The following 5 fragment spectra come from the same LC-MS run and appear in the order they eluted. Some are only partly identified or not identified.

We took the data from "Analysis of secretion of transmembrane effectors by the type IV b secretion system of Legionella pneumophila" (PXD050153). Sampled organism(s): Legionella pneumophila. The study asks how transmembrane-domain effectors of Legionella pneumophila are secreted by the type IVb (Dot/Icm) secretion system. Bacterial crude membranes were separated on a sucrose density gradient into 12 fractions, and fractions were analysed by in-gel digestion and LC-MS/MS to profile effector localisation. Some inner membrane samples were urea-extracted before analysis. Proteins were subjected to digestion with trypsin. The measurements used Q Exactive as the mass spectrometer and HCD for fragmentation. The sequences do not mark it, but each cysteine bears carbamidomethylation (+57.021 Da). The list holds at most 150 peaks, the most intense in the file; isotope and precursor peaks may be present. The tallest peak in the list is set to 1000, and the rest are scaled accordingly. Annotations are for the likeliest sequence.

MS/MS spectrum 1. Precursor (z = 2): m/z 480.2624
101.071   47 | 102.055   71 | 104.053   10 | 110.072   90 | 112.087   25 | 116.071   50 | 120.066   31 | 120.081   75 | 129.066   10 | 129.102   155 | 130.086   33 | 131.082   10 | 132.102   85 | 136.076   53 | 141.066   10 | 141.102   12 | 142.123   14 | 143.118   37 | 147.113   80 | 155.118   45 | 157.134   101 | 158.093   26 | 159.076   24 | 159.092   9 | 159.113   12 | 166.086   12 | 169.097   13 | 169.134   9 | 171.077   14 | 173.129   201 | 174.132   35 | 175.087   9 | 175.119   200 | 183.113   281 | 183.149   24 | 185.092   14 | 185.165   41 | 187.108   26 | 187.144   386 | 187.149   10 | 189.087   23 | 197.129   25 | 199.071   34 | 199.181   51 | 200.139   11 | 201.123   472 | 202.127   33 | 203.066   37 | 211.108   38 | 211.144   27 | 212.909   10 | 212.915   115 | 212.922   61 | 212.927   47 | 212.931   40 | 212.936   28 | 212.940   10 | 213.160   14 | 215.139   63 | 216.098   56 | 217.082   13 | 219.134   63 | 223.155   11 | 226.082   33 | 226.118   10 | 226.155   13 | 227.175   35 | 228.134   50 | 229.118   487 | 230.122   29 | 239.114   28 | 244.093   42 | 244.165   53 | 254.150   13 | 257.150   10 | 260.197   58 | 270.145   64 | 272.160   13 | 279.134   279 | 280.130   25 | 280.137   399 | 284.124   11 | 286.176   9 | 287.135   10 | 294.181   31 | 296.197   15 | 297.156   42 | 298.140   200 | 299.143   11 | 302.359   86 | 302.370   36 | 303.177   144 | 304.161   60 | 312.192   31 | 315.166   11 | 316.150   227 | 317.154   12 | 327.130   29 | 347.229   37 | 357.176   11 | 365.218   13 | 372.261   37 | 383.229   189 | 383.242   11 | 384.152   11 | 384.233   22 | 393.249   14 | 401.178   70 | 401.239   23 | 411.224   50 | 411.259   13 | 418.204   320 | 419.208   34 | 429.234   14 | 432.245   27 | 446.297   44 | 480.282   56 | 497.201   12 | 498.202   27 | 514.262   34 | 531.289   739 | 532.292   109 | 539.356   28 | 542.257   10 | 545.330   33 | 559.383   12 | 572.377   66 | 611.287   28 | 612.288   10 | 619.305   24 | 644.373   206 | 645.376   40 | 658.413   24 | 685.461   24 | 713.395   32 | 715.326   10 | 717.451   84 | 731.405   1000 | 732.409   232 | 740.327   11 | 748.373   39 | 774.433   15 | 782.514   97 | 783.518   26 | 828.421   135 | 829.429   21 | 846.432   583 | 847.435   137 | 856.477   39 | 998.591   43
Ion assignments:
m/z 175.119: y1 +R
m/z 304.161: y2 +Q(deam)
m/z 418.204: y3 +N
m/z 531.289: y4 +I
m/z 644.373: y5 +L
m/z 731.405: y6 +S
m/z 846.432: y7 +D
m/z 229.118: b2 +LD
m/z 316.150: b3 +S
m/z 429.234: b4 +L
m/z 158.093: y1-NH3
m/z 287.135: y2-NH3
m/z 401.178: y3-NH3
m/z 514.262: y4-NH3
m/z 713.395: y6-H2O
m/z 828.421: y7-H2O
m/z 211.108: b2-H2O
m/z 298.140: b3-H2O
m/z 411.224: b4-H2O
m/z 201.123: a2
m/z 401.239: a4
m/z 199.181: int LI-CO
m/z 200.139: int IN-CO
m/z 203.066: int DS
m/z 216.098: int NQ(deam)-CO
m/z 227.175: int LI
m/z 228.134: int IN
m/z 244.093: int NQ(deam)
m/z 357.176: int INQ(deam)
m/z 112.087: Imm-R-NH3
m/z 202.127: a2 13C
m/z 230.122: b2 13C
m/z 299.143: b3-H2O 13C
m/z 317.154: b3 13C
m/z 419.208: y3 13C
m/z 532.292: y4 13C
m/z 645.376: y5 13C
m/z 732.409: y6 13C
m/z 829.429: y7-H2O 13C
m/z 847.435: y7 13C
Leading candidate: LDSLINQ(deam)R (confidence 0.80); LDSLIN(deam)QR (confidence 0.15)
Precursor neutral mass: 958.510 Da

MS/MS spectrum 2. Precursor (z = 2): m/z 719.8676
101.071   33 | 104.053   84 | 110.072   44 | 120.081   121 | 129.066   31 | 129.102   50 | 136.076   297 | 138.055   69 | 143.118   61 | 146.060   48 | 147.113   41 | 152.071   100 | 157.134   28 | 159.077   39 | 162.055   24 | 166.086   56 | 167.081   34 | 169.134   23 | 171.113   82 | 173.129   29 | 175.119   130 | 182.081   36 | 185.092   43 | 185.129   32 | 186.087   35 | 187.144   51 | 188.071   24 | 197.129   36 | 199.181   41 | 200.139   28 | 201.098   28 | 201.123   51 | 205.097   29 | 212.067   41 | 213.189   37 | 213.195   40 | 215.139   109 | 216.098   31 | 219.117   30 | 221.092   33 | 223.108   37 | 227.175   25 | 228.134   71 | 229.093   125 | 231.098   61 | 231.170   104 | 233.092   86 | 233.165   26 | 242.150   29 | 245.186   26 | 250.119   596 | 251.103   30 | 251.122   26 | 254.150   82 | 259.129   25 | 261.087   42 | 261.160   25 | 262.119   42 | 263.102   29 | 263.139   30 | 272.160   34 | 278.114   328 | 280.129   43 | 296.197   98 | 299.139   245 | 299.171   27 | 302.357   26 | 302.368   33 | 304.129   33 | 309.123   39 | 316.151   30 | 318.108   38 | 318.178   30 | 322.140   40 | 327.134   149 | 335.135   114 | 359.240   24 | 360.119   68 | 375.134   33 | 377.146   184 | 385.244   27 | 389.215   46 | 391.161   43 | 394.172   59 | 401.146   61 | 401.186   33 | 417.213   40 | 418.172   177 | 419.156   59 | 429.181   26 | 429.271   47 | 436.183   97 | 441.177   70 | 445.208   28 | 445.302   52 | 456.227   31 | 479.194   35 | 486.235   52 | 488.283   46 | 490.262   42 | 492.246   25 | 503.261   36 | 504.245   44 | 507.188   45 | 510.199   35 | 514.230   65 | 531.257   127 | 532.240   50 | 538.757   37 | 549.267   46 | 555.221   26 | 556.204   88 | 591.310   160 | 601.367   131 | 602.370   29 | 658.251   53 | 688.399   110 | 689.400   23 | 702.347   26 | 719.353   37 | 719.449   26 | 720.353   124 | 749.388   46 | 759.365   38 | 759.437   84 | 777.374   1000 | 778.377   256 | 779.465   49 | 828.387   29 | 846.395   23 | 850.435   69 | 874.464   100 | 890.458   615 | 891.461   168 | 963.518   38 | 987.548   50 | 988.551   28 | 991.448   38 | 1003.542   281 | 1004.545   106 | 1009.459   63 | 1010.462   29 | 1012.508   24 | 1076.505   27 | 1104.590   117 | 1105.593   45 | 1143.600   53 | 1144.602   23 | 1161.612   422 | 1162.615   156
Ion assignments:
m/z 175.119: y1 +R
m/z 318.178: y2 +E(me)
m/z 389.215: y3 +A
m/z 490.262: y4 +T
m/z 591.310: y5 +T
m/z 777.374: y7 +GE
m/z 890.458: y8 +I
m/z 1003.542: y9 +L
m/z 1104.590: y10 +T
m/z 1161.612: y11 +G
m/z 278.114: b2 +NY
m/z 335.135: b3 +G
m/z 436.183: b4 +T
m/z 549.267: b5 +L
m/z 759.365: y7-H2O
m/z 1143.600: y11-H2O
m/z 261.087: b2-NH3
m/z 318.108: b3-NH3
m/z 418.172: b4-H2O
m/z 419.156: b4-NH3
m/z 531.257: b5-H2O
m/z 532.240: b5-NH3
m/z 702.347: b7-NH3
m/z 250.119: a2
m/z 143.118: int IG-CO
m/z 159.077: int GT
m/z 171.113: int IG
m/z 187.144: int TL-CO
m/z 197.129: int TL-H2O
m/z 199.181: int LI-CO
m/z 215.139: int TL
m/z 221.092: int YG
m/z 227.175: int LI
m/z 231.098: int ET
m/z 254.150: int GTL-H2O
m/z 272.160: int GTL
m/z 304.129: int YGT-H2O
m/z 316.151: int TAE(me)
m/z 322.140: int YGT
m/z 385.244: int GTLI
m/z 136.076: Imm-Y
m/z 251.122: a2 13C
m/z 778.377: y7 13C
m/z 891.461: y8 13C
m/z 1004.545: y9 13C
m/z 1105.593: y10 13C
m/z 1144.602: y11-H2O 13C
m/z 1162.615: y11 13C
Leading candidate: NYGTLIGETTAE(me)R (confidence 0.90)
Error: +7.4 ppm | Explained intensity: 56% | Cleavages seen: 10 of 12 | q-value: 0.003 | Protein's organism: Legionella pneumophila | Precursor neutral mass: 1437.721 Da

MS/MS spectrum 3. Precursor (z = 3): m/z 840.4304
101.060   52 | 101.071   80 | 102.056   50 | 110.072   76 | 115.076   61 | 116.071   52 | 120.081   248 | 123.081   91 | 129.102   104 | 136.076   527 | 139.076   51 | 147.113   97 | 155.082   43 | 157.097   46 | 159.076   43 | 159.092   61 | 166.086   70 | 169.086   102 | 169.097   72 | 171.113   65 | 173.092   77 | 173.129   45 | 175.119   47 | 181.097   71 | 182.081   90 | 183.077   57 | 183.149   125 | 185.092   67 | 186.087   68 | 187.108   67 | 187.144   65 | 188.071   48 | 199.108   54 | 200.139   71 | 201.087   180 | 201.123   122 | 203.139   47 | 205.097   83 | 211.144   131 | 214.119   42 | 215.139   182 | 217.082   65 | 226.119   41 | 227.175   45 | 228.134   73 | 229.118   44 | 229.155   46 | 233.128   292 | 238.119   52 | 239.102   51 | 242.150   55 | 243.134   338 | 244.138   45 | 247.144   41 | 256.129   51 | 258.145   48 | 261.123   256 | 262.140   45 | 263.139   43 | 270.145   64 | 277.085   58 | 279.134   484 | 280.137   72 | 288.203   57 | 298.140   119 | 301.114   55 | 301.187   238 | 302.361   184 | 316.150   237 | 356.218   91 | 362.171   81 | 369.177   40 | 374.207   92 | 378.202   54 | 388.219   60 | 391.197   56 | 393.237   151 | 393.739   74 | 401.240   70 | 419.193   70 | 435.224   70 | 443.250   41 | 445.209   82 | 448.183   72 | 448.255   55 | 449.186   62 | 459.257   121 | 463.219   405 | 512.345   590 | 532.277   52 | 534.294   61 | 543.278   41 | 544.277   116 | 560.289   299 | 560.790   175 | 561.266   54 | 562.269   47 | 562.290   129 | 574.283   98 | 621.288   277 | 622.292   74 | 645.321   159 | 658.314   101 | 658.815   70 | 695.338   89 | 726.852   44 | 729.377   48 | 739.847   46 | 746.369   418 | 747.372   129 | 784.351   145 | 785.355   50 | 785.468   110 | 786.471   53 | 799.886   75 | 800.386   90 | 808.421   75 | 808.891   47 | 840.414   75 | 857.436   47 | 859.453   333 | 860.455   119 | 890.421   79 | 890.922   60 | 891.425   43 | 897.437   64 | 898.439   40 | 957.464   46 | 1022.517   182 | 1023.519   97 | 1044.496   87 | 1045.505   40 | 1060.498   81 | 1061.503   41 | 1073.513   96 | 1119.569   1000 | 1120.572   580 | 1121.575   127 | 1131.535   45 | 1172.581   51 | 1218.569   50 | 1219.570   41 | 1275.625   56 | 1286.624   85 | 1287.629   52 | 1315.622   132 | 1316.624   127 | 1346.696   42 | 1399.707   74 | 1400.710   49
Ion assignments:
m/z 147.113: y1 +K
m/z 301.187: y3 +GP
m/z 388.219: y4 +S
m/z 459.257: y5 +A
m/z 574.283: y6 +D
m/z 645.321: y7 +A
m/z 746.369: y8 +T
m/z 859.453: y9 +I
m/z 1022.517: y10 +Y
m/z 1119.569: y11 +P
m/z 560.289: y11^2
m/z 1346.696: y13 +NL
m/z 243.134: b2 +IE
m/z 356.218: b3 +L
m/z 443.250: b4 +S
m/z 729.377: b7 +SAQ
m/z 857.436: b8 +Q
m/z 1073.513: b10 +TD
m/z 1172.581: b11 +V
m/z 1286.624: b12 +N
m/z 1399.707: b13 +L
m/z 129.102: y1-H2O
m/z 279.134: y6-NH3^2
m/z 215.139: a2
m/z 298.140: int TDV-H2O
m/z 316.150: int TDV
m/z 374.207: int LPY
m/z 378.202: int YIT
m/z 101.071: Imm-Q
m/z 102.056: Imm-E
m/z 136.076: Imm-Y
m/z 244.138: b2 13C
m/z 560.790: y11^2 13C
m/z 747.372: y8 13C
m/z 860.455: y9 13C
m/z 1023.519: y10 13C
m/z 1120.572: y11 13C
m/z 1121.575: y11 13C2
m/z 1287.629: b12 13C
m/z 1400.710: b13 13C
Leading candidate: IELSSAQQTDVNLPYITADASGPK selected as M+1 (confidence 0.99)
Explained intensity: 44% | Cleavages seen: 18 of 23 | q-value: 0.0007 | Precursor neutral mass: 2518.269 Da (M+1 peak)

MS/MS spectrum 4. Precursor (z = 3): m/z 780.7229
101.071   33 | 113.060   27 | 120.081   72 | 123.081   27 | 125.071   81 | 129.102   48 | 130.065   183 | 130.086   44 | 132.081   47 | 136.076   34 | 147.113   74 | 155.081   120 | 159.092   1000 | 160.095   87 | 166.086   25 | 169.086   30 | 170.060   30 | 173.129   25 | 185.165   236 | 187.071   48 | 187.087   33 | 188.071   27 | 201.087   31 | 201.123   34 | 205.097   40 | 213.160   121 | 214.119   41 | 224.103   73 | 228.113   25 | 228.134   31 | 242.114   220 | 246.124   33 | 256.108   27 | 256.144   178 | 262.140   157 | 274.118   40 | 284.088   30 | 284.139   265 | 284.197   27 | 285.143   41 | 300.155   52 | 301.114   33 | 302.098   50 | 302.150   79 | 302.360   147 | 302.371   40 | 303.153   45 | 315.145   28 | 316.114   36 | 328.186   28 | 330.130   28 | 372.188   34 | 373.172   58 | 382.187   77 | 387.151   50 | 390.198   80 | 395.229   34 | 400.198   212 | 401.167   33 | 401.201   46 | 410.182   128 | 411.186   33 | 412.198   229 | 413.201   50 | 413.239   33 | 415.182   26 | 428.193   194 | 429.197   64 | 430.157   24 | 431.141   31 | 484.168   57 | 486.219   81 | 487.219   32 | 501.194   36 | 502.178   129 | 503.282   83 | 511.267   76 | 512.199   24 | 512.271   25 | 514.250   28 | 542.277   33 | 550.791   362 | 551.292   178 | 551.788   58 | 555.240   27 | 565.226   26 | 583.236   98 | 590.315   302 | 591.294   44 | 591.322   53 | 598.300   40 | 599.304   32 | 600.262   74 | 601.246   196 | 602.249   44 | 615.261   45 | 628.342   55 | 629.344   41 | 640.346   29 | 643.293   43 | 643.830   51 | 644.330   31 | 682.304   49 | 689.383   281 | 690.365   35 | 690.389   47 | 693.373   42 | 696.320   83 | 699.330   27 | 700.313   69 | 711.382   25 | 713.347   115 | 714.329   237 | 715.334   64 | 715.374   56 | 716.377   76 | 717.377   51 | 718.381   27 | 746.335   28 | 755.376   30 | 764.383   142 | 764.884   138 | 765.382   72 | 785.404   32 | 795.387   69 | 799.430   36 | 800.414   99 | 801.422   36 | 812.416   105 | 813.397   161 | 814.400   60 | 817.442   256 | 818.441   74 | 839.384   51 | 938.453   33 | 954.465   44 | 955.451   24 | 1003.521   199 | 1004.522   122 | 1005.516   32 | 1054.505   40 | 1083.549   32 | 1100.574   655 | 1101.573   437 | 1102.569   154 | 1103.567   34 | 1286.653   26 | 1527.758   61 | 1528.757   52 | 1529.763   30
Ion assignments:
m/z 147.113: y1 +K
m/z 262.140: y2 +D
m/z 390.198: y3 +Q
m/z 503.282: y4 +L
m/z 590.315: y5 +S
m/z 689.383: y6 +V
m/z 817.442: y7 +Q
m/z 1003.521: y8 +W
m/z 1100.574: y9 +P
m/z 550.791: y9^2
m/z 1286.653: y10 +W
m/z 643.830: y10^2
m/z 1527.758: y13 +PGS
m/z 764.383: y13^2
m/z 213.160: b2 +IV
m/z 328.186: b3 +N(deam)
m/z 514.250: b5 +GE
m/z 643.293: b6 +E
m/z 714.329: b7 +A
m/z 813.397: b8 +V
m/z 1054.505: b11 +PGS
m/z 129.102: y1-H2O
m/z 130.086: y1-NH3
m/z 372.188: y3-H2O
m/z 373.172: y3-NH3
m/z 187.087: y3-NH3^2
m/z 799.430: y7-H2O
m/z 800.414: y7-NH3
m/z 1083.549: y9-NH3
m/z 542.277: y9-NH3^2
m/z 755.376: y13-H2O^2
m/z 696.320: b7-H2O
m/z 795.387: b8-H2O
m/z 185.165: a2
m/z 785.404: a8
m/z 155.081: int PG
m/z 173.129: int SL-CO
m/z 187.071: int GE
m/z 201.087: int EA
m/z 201.123: int SL
m/z 224.103: int PGS-H2O
m/z 228.134: int QV
m/z 242.114: int PGS
m/z 246.124: int SW-CO
m/z 256.108: int SW-H2O
m/z 256.144: int WP-CO
m/z 274.118: int SW
m/z 284.088: int N(deam)GE-H2O
m/z 284.139: int WP
m/z 300.155: int EAV
m/z 302.098: int N(deam)GE
m/z 315.145: int WQ
m/z 316.114: int GEE
m/z 330.130: int EEA
m/z 387.151: int GEEA
m/z 401.167: int VN(deam)GE
m/z 412.198: int PWQ
m/z 428.193: int PGSW
m/z 429.197: int EEAV
m/z 431.141: int N(deam)GEE
m/z 511.267: int PWQV
m/z 598.300: int PWQVS
m/z 711.382: int PWQVSL
m/z 101.071: Imm-Q
m/z 159.092: Imm-W
m/z 160.095: Imm-W 13C
m/z 285.143: int WP 13C
m/z 413.201: int PWQ 13C
m/z 512.271: int PWQV 13C
m/z 551.292: y9^2 13C
m/z 551.788: y9^2 13C2
m/z 591.322: y5 13C
m/z 599.304: int PWQVS 13C
m/z 644.330: y10^2 13C
m/z 690.389: y6 13C
m/z 715.334: b7 13C
m/z 764.884: y13^2 13C
m/z 765.382: y13^2 13C2
m/z 801.422: y7-NH3 13C
m/z 814.400: b8 13C
m/z 818.441: y7 13C
m/z 1004.522: y8 13C
m/z 1101.573: y9 13C
m/z 1102.569: y9 13C2
m/z 1103.567: y9 13C3
m/z 1528.757: y13 13C
m/z 1529.763: y13 13C2
Leading candidate: IVN(deam)GEEAVPGSWPWQVSLQDK (confidence 0.98)
Error: +1.5 ppm | Explained intensity: 72% | Cleavages seen: 16 of 20 | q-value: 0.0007 | Protein's organism: Bos taurus | Precursor neutral mass: 2339.147 Da

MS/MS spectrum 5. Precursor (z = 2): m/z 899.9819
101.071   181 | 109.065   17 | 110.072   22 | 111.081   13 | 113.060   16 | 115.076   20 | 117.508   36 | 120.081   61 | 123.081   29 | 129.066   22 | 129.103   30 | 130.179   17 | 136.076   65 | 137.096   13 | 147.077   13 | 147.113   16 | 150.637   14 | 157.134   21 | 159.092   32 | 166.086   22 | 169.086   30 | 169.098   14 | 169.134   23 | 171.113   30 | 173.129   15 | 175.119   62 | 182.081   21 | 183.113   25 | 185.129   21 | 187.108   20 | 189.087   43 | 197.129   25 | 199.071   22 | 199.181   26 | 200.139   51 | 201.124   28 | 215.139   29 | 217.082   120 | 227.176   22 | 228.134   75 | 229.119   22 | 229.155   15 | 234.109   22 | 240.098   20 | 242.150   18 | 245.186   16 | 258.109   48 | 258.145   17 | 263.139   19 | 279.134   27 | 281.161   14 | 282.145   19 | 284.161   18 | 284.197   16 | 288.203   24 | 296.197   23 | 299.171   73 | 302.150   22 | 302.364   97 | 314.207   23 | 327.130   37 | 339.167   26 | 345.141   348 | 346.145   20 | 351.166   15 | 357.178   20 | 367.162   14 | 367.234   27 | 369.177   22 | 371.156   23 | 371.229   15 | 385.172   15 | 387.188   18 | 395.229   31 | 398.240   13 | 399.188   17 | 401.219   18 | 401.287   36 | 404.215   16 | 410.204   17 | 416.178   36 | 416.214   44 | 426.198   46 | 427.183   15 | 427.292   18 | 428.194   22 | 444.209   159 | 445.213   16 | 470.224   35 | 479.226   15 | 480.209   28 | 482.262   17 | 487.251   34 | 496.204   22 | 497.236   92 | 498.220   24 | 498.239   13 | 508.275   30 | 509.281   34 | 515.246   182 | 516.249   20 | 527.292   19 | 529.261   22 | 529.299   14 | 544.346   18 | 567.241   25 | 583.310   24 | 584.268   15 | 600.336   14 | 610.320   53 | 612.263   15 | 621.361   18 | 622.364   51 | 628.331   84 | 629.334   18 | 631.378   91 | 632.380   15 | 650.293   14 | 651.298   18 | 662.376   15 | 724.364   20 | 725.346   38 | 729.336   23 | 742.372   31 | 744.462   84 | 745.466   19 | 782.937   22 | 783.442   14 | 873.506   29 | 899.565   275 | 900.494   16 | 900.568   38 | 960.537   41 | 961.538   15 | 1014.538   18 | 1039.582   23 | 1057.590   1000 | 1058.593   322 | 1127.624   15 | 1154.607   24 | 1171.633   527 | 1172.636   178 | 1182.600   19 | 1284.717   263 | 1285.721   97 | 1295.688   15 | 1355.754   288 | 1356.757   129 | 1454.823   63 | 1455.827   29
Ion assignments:
m/z 175.119: y1 +R
m/z 288.203: y2 +I
m/z 401.287: y3 +L
m/z 544.346: y4 +E(me)
m/z 631.378: y5 +S
m/z 744.462: y6 +I
m/z 873.506: y7 +E
m/z 960.537: y8 +S
m/z 1057.590: y9 +P
m/z 529.299: y9^2
m/z 1171.633: y10 +N
m/z 1284.717: y11 +L
m/z 1355.754: y12 +A
m/z 1454.823: y13 +V
m/z 217.082: b2 +SE
m/z 345.141: b3 +Q
m/z 444.209: b4 +V
m/z 515.246: b5 +A
m/z 628.331: b6 +L
m/z 742.372: b7 +N
m/z 1039.582: y9-H2O
m/z 1154.607: y10-NH3
m/z 782.937: y14-H2O^2
m/z 199.071: b2-H2O
m/z 327.130: b3-H2O
m/z 426.198: b4-H2O
m/z 427.183: b4-NH3
m/z 497.236: b5-H2O
m/z 498.220: b5-NH3
m/z 610.320: b6-H2O
m/z 724.364: b7-H2O
m/z 725.346: b7-NH3
m/z 189.087: a2
m/z 416.214: a4
m/z 487.251: a5
m/z 600.336: a6
m/z 157.134: int AL-CO
m/z 171.113: int VA
m/z 173.129: int IS-CO
m/z 183.113: int IS-H2O
m/z 185.129: int AL
m/z 199.181: int LI-CO
m/z 200.139: int QV-CO
m/z 201.124: int IS
m/z 227.176: int LI
m/z 228.134: int QV
m/z 240.098: int EQ-H2O
m/z 258.109: int EQ
m/z 284.197: int VAL
m/z 299.171: int QVA
m/z 339.167: int EQV-H2O
m/z 357.178: int EQV
m/z 398.240: int VALN
m/z 101.071: Imm-Q
m/z 346.145: b3 13C
m/z 445.213: b4 13C
m/z 498.239: b5-H2O 13C
m/z 516.249: b5 13C
m/z 629.334: b6 13C
m/z 632.380: y5 13C
m/z 745.466: y6 13C
m/z 783.442: y14-H2O^2 13C
m/z 961.538: y8 13C
m/z 1058.593: y9 13C
m/z 1172.636: y10 13C
m/z 1285.721: y11 13C
m/z 1356.757: y12 13C
m/z 1455.827: y13 13C
Leading candidate: SEQVALNPSEISE(me)LIR (confidence 0.90)
Error: +1.1 ppm | Explained intensity: 72% | Cleavages seen: 14 of 15 | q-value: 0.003 | Protein's organism: Legionella pneumophila | Precursor neutral mass: 1797.949 Da